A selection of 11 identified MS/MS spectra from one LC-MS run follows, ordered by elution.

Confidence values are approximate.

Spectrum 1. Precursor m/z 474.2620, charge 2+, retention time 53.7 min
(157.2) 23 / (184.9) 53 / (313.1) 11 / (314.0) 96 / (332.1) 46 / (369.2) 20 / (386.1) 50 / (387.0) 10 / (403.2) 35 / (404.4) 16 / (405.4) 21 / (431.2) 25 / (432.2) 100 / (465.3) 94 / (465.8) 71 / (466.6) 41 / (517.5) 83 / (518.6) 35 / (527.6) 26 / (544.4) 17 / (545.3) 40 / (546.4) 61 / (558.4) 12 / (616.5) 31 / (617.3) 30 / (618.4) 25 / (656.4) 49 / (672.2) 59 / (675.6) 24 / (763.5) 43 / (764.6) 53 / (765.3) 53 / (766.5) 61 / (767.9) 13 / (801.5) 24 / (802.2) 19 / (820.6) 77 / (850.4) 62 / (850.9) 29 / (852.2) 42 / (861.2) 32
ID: PSFVIQEK
Assignment confidence: 0.99
Lower-ranked matches: -
Molecular formula: C44H70N10O13
Monoisotopic mass: 946.5124 Da
Bonds covered: 7 of 7
Fragment ions:
157.2  a2
184.9  b2
314.0  b3-H2O
332.1  b3
431.2  b4
465.3  precursor-H2O^2+
517.5  y4
518.6  y4 M+1
544.4  b5
616.5  y5
672.2  b6
763.5  y6
801.5  b7
850.4  y7

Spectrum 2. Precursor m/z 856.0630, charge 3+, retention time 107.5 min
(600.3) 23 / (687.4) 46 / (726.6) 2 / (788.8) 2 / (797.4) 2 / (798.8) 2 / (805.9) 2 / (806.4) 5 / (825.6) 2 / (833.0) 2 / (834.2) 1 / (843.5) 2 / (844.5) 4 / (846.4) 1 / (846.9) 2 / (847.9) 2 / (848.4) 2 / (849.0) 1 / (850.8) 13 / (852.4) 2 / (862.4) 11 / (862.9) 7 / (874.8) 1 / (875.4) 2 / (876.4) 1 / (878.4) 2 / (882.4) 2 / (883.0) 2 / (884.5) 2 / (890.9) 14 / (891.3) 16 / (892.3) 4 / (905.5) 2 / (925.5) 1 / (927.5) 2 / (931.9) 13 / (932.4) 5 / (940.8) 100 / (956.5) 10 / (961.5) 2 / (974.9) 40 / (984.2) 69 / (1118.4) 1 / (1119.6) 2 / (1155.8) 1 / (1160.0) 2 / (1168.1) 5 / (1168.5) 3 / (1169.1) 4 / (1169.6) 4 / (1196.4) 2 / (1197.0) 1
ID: IQEGGVSC(+57.02)AAAHAAASELGVSPGDVGR
Assignment confidence: 0.90
Lower-ranked matches: -
Molecular formula: C105H172N34O39S
Monoisotopic mass: 2565.2242 Da
Bonds covered: 6 of 26
Fragment ions:
600.3  y6
687.4  y7
843.5  y9
862.4  b18^2+
891.3  b19^2+
931.9  b20-H2O^2+ or b20-NH3^2+
940.8  b20^2+
956.5  y10
974.9  b21-H2O^2+
984.2  b21^2+
1168.1  b25^2+

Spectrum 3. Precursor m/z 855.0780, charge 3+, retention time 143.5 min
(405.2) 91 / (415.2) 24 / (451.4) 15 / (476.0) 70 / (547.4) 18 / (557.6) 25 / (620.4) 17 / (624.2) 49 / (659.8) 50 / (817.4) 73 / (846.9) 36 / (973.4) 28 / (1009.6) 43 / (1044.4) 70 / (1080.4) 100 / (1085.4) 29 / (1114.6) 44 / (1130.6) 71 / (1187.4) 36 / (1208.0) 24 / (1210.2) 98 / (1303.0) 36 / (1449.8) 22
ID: FGVSAAAPVAMMAGGMPAEGAAAAAEEK
Assignment confidence: 0.90
Lower-ranked matches: -
Molecular formula: C109H175N29O36S3
Monoisotopic mass: 2562.1917 Da
Bonds covered: 9 of 27
Fragment ions:
405.2  y3
476.0  y4
547.4  y5
557.6  y12^2+
659.8  b15^2+
817.4  y9
846.9  y18^2+
973.4  b22^2+
1044.4  b24^2+
1080.4  b25^2+
1114.6  y12
1130.6  y25^2+
1449.8  b16

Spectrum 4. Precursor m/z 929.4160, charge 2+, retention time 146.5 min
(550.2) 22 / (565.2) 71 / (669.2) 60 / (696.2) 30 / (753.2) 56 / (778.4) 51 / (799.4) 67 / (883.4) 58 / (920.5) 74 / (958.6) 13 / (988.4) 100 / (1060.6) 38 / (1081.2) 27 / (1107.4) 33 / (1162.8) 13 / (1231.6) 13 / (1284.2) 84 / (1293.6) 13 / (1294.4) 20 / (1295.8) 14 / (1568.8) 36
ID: SMETTLDVVEGMQFDR
Assignment confidence: 0.90
Lower-ranked matches: -
Molecular formula: C77H124N20O29S2
Monoisotopic mass: 1856.8285 Da
Bonds covered: 6 of 15
Fragment ions:
550.2  b5
565.2  y4
696.2  y5
753.2  y6
778.4  b7
920.5  precursor-H2O^2+
958.6  b9-H2O
1162.8  b11
1293.6  b12
1568.8  b14

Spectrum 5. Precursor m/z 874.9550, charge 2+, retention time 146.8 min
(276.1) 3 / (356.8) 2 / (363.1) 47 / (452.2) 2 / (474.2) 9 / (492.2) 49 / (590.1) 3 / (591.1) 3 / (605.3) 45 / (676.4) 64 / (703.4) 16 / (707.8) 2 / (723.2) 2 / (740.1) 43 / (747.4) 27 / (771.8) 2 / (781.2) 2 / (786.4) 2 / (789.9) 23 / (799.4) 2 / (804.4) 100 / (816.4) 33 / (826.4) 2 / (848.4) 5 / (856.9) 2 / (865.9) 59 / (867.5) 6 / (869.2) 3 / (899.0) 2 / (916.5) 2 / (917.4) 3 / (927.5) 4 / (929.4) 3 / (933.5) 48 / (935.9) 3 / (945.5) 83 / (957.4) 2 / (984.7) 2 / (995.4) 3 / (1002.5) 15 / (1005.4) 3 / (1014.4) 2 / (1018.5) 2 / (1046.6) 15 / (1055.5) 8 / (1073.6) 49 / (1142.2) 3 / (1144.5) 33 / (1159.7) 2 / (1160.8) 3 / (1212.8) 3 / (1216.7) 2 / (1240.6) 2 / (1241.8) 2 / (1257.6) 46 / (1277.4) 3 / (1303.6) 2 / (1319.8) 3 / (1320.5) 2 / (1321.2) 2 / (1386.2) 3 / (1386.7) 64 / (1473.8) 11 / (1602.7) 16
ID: GLVC(+57.02)C(+57.02)LLEGAALESEK
Assignment confidence: 0.99
Lower-ranked matches: -
Molecular formula: C73H125N19O26S2
Monoisotopic mass: 1747.8485 Da
Bonds covered: 13 of 15
Fragment ions:
276.1  y2
363.1  y3
474.2  y4-H2O
492.2  y4
605.3  y5
676.4  y6
703.4  b6
747.4  y7
786.4  y8-H2O
789.9  y14^2+
799.4  b7-NH3
804.4  y8
816.4  b7
865.9  precursor-H2O^2+
917.4  a8
927.5  b8-H2O
933.5  y9
945.5  b8
1002.5  b9
1046.6  y10
1055.5  b10-H2O
1073.6  b10
1144.5  b11
1159.7  y11
1240.6  b12-NH3
1257.6  b12
1319.8  y12
1386.7  b13
1473.8  b14
1602.7  b15

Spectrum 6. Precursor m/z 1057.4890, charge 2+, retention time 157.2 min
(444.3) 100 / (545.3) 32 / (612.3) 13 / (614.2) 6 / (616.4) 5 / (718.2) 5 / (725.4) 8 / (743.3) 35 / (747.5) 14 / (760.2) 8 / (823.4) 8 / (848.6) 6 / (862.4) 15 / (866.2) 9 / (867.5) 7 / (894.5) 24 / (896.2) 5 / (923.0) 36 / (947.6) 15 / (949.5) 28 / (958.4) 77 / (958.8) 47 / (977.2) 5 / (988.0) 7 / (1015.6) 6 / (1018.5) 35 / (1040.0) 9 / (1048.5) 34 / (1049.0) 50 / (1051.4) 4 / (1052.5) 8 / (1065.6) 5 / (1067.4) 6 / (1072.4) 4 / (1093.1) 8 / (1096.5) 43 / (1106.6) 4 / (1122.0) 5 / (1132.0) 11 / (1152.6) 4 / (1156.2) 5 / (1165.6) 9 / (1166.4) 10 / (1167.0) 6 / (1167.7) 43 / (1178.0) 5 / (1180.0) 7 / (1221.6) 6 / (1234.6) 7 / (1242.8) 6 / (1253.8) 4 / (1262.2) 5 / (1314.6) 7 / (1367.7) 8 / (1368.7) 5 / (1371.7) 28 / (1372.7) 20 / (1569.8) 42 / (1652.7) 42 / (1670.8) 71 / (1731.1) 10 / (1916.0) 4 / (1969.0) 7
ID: VVAGGPMMGFAFSDMATPVTK
Assignment confidence: 0.99
Lower-ranked matches: -
Molecular formula: C94H148N22O27S3
Monoisotopic mass: 2113.0046 Da
Bonds covered: 15 of 20
Fragment ions:
444.3  y4
545.3  y5
612.3  b7
616.4  y6
725.4  b8-H2O
743.3  b8
747.5  y7
862.4  y8
866.2  y16^2+
894.5  y17^2+
923.0  y18^2+
947.6  b10
949.5  y9
958.4  y19^2+
1018.5  b11
1049.0  precursor-H2O^2+
1096.5  y10
1165.6  b12
1167.7  y11
1234.6  b13-H2O
1314.6  y12
1367.7  b14
1368.7  b14 M+1
1371.7  y13
1372.7  y13 M+1
1569.8  b16
1652.7  b17-H2O
1670.8  b17
1916.0  y19

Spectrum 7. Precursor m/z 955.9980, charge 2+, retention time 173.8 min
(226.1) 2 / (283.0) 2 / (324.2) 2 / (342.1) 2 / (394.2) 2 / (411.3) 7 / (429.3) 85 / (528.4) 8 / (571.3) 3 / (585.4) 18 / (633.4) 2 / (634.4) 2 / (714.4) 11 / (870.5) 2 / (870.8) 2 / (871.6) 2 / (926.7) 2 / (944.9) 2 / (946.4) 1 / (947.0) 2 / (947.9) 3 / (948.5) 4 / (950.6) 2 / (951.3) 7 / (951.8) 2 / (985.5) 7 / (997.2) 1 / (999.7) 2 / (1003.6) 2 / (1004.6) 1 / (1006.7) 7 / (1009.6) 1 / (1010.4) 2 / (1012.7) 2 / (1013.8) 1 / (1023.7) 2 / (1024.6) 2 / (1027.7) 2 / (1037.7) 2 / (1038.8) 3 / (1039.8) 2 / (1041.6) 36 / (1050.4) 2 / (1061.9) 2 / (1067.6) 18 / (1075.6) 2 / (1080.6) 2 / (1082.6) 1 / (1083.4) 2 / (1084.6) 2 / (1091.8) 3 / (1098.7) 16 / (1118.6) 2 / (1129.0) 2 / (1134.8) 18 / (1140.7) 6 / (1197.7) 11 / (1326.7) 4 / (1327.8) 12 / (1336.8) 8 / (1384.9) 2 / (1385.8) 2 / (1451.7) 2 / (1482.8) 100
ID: ALC(+57.02)DVVLVDIVEGVPQGK
Assignment confidence: 0.99
Lower-ranked matches: -
Molecular formula: C84H143N21O27S
Monoisotopic mass: 1910.0183 Da
Bonds covered: 8 of 17
Fragment ions:
411.3  y4-H2O
429.3  y4
528.4  y5
585.4  y6
714.4  y7
947.0  precursor-H2O^2+
985.5  b9
1041.6  y10
1080.6  b10-H2O
1098.7  b10
1140.7  y11
1197.7  b11
1326.7  b12
1482.8  b14

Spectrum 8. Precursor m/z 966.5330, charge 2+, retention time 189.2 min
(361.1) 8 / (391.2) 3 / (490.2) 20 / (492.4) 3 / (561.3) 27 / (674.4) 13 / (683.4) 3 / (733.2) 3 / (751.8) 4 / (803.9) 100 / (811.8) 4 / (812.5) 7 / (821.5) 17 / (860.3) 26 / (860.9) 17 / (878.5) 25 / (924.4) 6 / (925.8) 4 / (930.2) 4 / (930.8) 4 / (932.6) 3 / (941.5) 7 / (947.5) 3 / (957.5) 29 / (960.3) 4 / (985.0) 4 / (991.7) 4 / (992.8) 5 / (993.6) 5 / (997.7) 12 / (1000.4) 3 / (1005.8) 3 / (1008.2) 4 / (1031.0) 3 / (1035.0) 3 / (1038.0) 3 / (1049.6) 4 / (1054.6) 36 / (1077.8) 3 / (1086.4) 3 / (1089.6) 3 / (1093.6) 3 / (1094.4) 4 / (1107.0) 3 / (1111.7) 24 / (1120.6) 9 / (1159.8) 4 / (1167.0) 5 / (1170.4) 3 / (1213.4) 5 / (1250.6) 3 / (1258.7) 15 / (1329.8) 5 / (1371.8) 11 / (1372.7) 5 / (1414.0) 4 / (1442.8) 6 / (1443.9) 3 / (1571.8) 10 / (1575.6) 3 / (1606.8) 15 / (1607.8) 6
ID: LVIPEMEEIGFIAESVR
Assignment confidence: 0.99
Lower-ranked matches: -
Molecular formula: C87H142N20O27S
Monoisotopic mass: 1931.0074 Da
Bonds covered: 11 of 16
Fragment ions:
361.1  y3
490.2  y4
561.3  y5
674.4  y6
683.4  b6
803.9  y14^2+
812.5  b7
821.5  y7
860.9  y15^2+
878.5  y8
941.5  b8
957.5  precursor-H2O^2+
991.7  y9
1054.6  b9
1093.6  b10-H2O
1111.7  b10
1120.6  y10
1258.7  b11
1371.8  b12
1372.7  b12 M+1
1442.8  b13
1443.9  b13 M+1
1571.8  b14
1606.8  y14
1607.8  y14 M+1

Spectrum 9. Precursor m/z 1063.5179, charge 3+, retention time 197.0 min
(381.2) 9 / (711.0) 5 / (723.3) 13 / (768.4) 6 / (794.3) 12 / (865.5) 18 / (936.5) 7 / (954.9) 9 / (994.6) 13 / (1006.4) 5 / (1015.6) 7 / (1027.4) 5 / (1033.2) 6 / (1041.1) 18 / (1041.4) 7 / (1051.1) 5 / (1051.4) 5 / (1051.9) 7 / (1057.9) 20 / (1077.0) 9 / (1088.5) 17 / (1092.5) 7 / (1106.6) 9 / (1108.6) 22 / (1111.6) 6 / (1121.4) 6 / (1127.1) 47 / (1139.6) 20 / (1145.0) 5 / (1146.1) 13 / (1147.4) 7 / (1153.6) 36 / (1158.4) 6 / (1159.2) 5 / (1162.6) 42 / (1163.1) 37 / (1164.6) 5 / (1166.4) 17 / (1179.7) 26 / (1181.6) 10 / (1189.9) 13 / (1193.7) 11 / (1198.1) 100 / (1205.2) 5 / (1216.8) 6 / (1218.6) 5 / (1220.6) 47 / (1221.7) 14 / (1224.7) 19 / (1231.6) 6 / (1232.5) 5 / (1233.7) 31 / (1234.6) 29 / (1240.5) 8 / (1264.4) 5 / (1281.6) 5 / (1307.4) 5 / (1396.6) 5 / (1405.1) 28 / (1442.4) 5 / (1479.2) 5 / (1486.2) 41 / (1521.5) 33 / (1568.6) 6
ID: GRFPLMSAIDLPFGYTSGVAATAAANEVYAK
Assignment confidence: 0.90
Lower-ranked matches: -
Molecular formula: C145H222N36O43S
Monoisotopic mass: 3187.6012 Da
Bonds covered: 12 of 30
Fragment ions:
381.2  y3
723.3  y6
794.3  y7
865.5  y8
936.5  y9
994.6  y20^2+
1041.1  b20^2+
1051.1  y21^2+
1057.9  precursor-H2O^3+
1077.0  b21^2+
1088.5  b10
1108.6  y11
1127.1  b22^2+
1153.6  b23-H2O^2+
1162.6  b23^2+
1179.7  y12
1198.1  b24^2+
1224.7  b25-H2O^2+
1233.7  b25^2+
1405.1  b28^2+
1486.2  b29^2+
1521.5  b30^2+

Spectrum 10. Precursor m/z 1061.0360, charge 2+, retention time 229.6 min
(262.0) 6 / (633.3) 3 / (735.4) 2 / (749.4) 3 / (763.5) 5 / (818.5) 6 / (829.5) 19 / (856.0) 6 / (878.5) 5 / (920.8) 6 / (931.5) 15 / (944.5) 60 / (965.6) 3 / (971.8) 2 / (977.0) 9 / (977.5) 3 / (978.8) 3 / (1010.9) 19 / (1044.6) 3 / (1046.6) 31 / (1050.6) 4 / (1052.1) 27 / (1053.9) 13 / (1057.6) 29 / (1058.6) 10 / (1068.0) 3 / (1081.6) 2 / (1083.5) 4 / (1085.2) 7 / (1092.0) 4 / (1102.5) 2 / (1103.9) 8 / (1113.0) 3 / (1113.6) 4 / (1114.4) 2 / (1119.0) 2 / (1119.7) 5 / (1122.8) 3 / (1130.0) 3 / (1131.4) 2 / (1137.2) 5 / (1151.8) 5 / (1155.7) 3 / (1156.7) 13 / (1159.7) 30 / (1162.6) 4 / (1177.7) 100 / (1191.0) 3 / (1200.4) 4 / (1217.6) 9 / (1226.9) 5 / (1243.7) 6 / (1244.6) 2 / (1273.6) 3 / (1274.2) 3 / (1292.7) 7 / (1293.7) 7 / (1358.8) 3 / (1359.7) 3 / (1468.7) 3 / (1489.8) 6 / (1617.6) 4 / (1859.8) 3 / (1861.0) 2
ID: EFFLLIDSVIDPVEELSR
Assignment confidence: 0.99
Lower-ranked matches: -
Molecular formula: C98H153N21O31
Monoisotopic mass: 2120.1041 Da
Bonds covered: 7 of 17
Fragment ions:
633.3  y5
735.4  a6
763.5  b6
829.5  y7
878.5  b7
944.5  y8
965.6  b8
1046.6  b9-H2O
1052.1  precursor-H2O^2+
1057.6  y9
1058.6  y9 M+1
1156.7  y10
1159.7  b10-H2O
1177.7  b10
1243.7  y11
1244.6  y11 M+1
1292.7  b11
1358.8  y12
1359.7  y12 M+1

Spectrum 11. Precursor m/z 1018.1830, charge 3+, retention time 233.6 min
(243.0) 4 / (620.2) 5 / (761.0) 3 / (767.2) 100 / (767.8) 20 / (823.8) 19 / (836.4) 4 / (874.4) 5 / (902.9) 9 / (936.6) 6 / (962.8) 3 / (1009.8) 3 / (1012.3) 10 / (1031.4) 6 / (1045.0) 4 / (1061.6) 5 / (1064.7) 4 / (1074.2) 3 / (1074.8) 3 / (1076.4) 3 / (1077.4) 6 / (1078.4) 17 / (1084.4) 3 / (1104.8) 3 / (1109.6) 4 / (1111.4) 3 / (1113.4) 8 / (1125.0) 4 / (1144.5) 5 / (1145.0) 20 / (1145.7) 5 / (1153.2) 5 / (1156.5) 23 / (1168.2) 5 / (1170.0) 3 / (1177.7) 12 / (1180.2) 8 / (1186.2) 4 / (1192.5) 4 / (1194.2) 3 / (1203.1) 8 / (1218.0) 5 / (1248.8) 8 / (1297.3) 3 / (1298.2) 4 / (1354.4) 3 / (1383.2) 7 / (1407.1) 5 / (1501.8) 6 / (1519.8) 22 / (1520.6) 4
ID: IDIQPVVADLIAGTLPMIDETQVC(+57.02)GGGGGR
Assignment confidence: 0.90
Lower-ranked matches: -
Molecular formula: C130H218N36O44S2
Monoisotopic mass: 3051.5369 Da
Bonds covered: 12 of 29
Fragment ions:
620.2  y7
767.2  y15^2+
823.8  y16^2+
836.4  b8
902.9  y18^2+
1012.3  precursor-H2O^3+
1077.4  y11
1145.0  y23^2+
1177.7  b11
1192.5  y12
1194.2  y24^2+
1248.8  b12
1297.3  b24^2+
1354.4  b26^2+
1501.8  b15-H2O
1519.8  b15

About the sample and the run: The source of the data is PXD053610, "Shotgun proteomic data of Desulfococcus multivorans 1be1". The analysed material came from Desulfococcus multivorans DSM 2059. Proteogenomic study of how Desulfobacteraceae sulfate-reducing bacteria achieve nutritional versatility. Desulfococcus multivorans 1be1 was grown on many single substrates (17 conditions), and whole-cell soluble proteomes from three biological replicates per substrate were profiled by shotgun LC-MS/MS to find substrate-specific and constitutive proteins. Sample details: strain: 1be1 (DSM 2059); material: cells; extract: whole-cell lysate, tryptic digest (soluble proteins, shotgun). The proteins were cleaved with trypsin. Measured on Bruker Daltonics amaZon series. Fragment tolerance: 0.5 m/z.